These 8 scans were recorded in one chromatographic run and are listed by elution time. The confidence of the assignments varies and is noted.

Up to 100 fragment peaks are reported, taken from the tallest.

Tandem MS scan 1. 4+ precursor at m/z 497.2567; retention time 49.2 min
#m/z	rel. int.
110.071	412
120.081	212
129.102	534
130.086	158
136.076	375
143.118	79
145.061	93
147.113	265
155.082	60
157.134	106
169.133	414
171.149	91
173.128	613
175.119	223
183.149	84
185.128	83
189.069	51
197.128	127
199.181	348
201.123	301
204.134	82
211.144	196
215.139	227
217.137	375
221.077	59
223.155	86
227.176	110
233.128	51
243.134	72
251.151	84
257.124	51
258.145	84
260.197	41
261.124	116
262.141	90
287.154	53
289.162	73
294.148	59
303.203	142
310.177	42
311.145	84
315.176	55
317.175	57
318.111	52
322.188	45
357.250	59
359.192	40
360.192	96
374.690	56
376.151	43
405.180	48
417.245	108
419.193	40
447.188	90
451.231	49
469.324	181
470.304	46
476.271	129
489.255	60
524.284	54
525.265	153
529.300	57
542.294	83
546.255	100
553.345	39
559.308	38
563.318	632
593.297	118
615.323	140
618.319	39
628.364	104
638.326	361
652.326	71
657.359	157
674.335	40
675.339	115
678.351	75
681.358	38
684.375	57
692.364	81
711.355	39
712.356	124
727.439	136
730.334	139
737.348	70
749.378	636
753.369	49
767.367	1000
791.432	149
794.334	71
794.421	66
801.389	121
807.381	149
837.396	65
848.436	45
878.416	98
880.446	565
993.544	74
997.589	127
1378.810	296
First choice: DPFSALAFKIM(+15.99)ADPYVGK
Certainty: 90%
Modified residues: oxidation on M11
Monoisotopic mass: 1984.9968 Da
Explained peaks: y7 at 749.378 | y5 at 563.318 | y1-H2O at 129.102 | imm(Y) at 136.076 | y1 at 147.113 | imm(F) at 120.081 | y1-NH3 at 130.086 | y3 at 303.203 | b13++ at 712.356 | y8-H2O at 878.416 | internal PYV at 360.192 | b4 at 447.188 | y2 at 204.134 | y6 at 678.351 | b9++ at 489.255 | internal DPY at 376.151 | a4 at 419.193

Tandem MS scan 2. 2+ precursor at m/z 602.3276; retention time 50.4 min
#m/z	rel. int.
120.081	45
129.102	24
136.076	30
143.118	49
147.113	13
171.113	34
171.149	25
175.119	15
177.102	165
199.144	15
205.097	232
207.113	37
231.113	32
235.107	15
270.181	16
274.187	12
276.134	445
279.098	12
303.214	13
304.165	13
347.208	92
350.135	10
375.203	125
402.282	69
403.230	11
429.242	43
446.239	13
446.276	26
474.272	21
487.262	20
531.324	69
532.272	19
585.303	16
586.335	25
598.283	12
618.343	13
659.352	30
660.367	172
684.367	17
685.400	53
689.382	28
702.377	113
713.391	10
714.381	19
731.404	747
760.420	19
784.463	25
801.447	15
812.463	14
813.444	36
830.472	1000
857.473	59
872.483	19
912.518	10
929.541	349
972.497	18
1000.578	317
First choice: FGSQVVVGTPGR
Certainty: 90%
Modified residues: none
Monoisotopic mass: 1202.6408 Da
Explained peaks: b2 at 205.097 | a2 at 177.102 | y7 at 685.400 | imm(F) at 120.081 | y8 at 784.463 | y6 at 586.335 | y5 at 487.262 | b10 at 972.497 | y1 at 175.119 | y9 at 912.518

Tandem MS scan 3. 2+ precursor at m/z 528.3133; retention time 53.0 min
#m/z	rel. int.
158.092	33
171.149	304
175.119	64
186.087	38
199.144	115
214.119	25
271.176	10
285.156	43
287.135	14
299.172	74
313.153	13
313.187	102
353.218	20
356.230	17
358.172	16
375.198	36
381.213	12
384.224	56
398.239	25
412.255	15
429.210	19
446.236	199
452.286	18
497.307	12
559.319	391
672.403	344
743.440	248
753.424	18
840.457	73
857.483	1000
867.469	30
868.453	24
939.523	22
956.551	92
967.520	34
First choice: VVNALIAAER
Certainty: 99%
Modified residues: none
Monoisotopic mass: 1054.6135 Da
Explained peaks: y8 at 857.483 | y5 at 559.319 | y6 at 672.403 | a2 at 171.149 | y7 at 743.440 | y4 at 446.236 | b2 at 199.144 | b3 at 313.187 | y9 at 956.551 | internal NAL at 299.172 | y8-NH3 at 840.457 | y1 at 175.119 | b4 at 384.224 | internal VNA at 285.156 | internal NA at 186.087 | y3 at 375.198 | y1-NH3 at 158.092 | internal VNAL at 398.239 | internal VN at 214.119 | y9-NH3 at 939.523 | y4-NH3 at 429.210 | a4 at 356.230 | y3-NH3 at 358.172 | internal NALI at 412.255 | y2-NH3 at 287.135 | b5 at 497.307

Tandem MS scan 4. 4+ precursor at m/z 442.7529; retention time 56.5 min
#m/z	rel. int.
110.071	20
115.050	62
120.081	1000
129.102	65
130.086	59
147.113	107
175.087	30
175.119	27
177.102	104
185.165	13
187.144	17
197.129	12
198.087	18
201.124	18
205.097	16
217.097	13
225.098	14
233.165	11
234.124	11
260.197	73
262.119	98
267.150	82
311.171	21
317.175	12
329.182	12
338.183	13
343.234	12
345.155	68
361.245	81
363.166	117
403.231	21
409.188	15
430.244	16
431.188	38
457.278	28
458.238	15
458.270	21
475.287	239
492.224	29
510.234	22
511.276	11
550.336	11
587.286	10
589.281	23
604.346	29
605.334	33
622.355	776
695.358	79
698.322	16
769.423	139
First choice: VLSHLPVIVDPSHAAGR
Certainty: 90%
Modified residues: none
Monoisotopic mass: 1766.9792 Da
Explained peaks: y15-H2O++ at 769.423 | y7 at 695.358 | y1 at 175.119 | imm(H) at 110.071 | a2 at 185.165 | b5 at 550.336 | y5 at 511.276
Apparently also in the isolation window: GGFFNTIK (2+, m/z 442.24): b2 at 115.050 | y1 at 147.113 | y2 at 260.197 | b3 at 262.119 | y3 at 361.245 | b4 at 409.188 | y4 at 475.287 | y5 at 622.355

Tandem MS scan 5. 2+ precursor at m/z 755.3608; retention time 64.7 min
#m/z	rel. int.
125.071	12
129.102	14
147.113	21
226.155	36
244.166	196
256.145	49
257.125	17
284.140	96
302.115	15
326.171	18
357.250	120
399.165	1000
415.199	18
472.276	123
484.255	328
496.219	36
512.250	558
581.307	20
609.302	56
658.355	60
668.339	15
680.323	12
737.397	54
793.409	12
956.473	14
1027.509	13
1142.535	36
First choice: IMDLIDDEEFAAK
Certainty: 60%
Explained peaks: y1 at 147.113 | y1-H2O at 129.102

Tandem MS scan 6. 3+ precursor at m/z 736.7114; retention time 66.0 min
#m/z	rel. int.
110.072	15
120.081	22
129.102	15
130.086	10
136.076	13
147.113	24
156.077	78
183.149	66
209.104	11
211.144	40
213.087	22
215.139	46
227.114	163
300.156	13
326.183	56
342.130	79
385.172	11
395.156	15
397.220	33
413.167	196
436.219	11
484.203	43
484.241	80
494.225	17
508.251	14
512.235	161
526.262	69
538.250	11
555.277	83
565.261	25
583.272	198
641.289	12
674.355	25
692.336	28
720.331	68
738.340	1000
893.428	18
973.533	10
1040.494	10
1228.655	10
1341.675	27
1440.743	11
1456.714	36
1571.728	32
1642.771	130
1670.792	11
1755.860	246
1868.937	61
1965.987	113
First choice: EIPIIADDYVDREFGTGAVK
Certainty: 90%
Modified residues: none
Monoisotopic mass: 2207.1110 Da
Explained peaks: y16 at 1755.860 | y15 at 1642.771 | y18 at 1965.987 | y17 at 1868.937 | a2 at 215.139 | y13 at 1456.714 | y14 at 1571.728 | b12-NH3++ at 692.336 | y12 at 1341.675 | y1 at 147.113 | imm(F) at 120.081 | y1-H2O at 129.102 | internal IAD at 300.156 | imm(Y) at 136.076 | y1-NH3 at 130.086

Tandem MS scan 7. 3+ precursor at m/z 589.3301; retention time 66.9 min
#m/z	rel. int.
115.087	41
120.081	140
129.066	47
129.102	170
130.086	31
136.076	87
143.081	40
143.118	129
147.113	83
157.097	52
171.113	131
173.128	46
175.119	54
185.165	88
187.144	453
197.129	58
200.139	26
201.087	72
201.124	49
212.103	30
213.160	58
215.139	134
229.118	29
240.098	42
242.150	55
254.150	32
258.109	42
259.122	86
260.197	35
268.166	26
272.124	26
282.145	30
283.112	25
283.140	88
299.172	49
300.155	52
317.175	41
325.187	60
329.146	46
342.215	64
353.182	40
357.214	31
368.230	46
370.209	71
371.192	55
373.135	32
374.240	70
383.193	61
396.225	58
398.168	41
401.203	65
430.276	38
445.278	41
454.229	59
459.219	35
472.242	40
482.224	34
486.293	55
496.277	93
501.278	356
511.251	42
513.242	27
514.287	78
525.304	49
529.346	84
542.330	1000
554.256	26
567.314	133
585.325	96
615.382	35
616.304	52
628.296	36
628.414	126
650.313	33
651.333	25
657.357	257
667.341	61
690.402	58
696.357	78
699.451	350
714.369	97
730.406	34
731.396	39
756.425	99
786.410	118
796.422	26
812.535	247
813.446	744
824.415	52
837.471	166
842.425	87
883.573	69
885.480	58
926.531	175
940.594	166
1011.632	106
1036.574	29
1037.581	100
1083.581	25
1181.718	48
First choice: VILLDEPTVGLDPASAR
Certainty: 90%
Modified residues: none
Monoisotopic mass: 1764.9622 Da
Explained peaks: y5 at 501.278 | y8 at 786.410 | b10 at 1037.581 | a2 at 185.165 | b2 at 213.160 | y9 at 885.480 | y1 at 175.119 | y6 at 616.304 | y11 at 1083.581

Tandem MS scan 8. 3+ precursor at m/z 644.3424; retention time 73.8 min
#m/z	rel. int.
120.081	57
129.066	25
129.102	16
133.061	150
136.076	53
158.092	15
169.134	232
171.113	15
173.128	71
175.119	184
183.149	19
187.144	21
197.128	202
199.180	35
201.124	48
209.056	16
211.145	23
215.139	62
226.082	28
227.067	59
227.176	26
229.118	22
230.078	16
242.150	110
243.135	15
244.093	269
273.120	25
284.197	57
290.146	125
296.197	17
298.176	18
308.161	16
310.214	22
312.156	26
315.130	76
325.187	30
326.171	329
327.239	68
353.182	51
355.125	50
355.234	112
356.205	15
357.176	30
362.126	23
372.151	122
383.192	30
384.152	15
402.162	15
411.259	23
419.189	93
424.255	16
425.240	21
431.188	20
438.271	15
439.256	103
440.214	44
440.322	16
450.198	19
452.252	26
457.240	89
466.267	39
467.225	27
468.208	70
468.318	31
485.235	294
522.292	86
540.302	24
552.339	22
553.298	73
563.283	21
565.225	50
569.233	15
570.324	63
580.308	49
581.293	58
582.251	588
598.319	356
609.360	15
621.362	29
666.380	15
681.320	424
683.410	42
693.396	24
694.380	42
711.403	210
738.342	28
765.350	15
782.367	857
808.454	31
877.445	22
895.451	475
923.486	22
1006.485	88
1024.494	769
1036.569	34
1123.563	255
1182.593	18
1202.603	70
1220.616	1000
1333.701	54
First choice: DQAGLIIPVEITVYEDR
Certainty: 99%
Modified residues: none
Monoisotopic mass: 1930.0048 Da
Explained peaks: y10 at 1220.616 | y6 at 782.367 | y8 at 1024.494 | y4 at 582.251 | y7 at 895.451 | y5 at 681.320 | b6 at 598.319 | internal PVE at 326.171 | b5 at 485.235 | b2 at 244.093 | y9 at 1123.563 | internal PV-CO at 169.134 | b7 at 711.403 | internal PV at 197.128 | y1 at 175.119 | y2 at 290.146 | b4 at 372.151 | internal AGLI at 355.234 | internal AGL at 242.150 | internal IPVE at 439.256 | y3 at 419.189 | a5 at 457.240 | y8-H2O at 1006.485 | b3 at 315.130 | internal TV-CO at 173.128 | y10-H2O at 1202.603 | b5-NH3 at 468.208 | a6 at 570.324 | internal IT at 215.139 | b2-NH3 at 227.067 | b6-NH3 at 581.293 | internal GLI at 284.197 | y11 at 1333.701 | imm(Y) at 136.076 | y4-NH3 at 565.225 | b4-NH3 at 355.125 | b6-H2O at 580.308 | internal TV at 201.124 | b7-NH3 at 694.380 | a7 at 683.410 | internal LI-CO at 199.180 | b10 at 1036.569 | b8 at 808.454 | b2-H2O at 226.082 | b5-H2O at 467.225 | internal LI at 227.176 | internal AG at 129.066 | y2-NH3 at 273.120 | internal PVEIT at 540.302 | b7-H2O at 693.396 | internal IP at 211.145 | internal VE at 229.118 | y7-H2O at 877.445 | internal IPV at 310.214 | internal IT-CO at 187.144 | internal IP-CO at 183.149 | internal PVE-H2O at 308.161 | internal GL at 171.113 | internal EI at 243.135 | y1-NH3 at 158.092 | y3-NH3 at 402.162

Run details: Peptides were generated by digestion with trypsin. The measurements were made on Orbitrap Exploris 480.